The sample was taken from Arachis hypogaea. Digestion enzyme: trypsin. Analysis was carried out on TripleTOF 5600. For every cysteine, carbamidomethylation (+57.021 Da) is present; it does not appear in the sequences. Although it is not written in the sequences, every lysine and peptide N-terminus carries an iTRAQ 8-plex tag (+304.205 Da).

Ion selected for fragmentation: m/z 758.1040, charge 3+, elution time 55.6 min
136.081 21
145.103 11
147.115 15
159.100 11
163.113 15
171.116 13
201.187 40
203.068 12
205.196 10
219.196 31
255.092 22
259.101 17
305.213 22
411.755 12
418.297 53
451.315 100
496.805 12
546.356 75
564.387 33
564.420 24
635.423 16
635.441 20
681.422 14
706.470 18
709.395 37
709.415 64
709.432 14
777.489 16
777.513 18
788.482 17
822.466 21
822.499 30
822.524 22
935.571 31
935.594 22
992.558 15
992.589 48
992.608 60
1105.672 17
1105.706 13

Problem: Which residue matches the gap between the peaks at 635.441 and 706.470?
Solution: The step is 71.029; alanine (A) has residue mass 71.037 and matches it.

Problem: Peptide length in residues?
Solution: Residue count: 16.

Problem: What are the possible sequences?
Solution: LQYLLGISDSTAAALK 0.99

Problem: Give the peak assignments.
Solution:
451.315,y1+
635.441,y3+
706.470,y4+
777.513,y5+
418.297,b1+
546.356,b2+
709.415,b3+
822.499,b4+
935.594,b5+
992.608,b6+
1105.706,b7+
681.422,a3+
203.068,int SD
305.213,tag ion

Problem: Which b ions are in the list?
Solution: b1, b2, b3, b4, b5, b6 and b7.

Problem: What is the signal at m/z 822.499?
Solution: At m/z 822.499: b4+, corresponding to the first 4 residues (LQYL), charge 1+.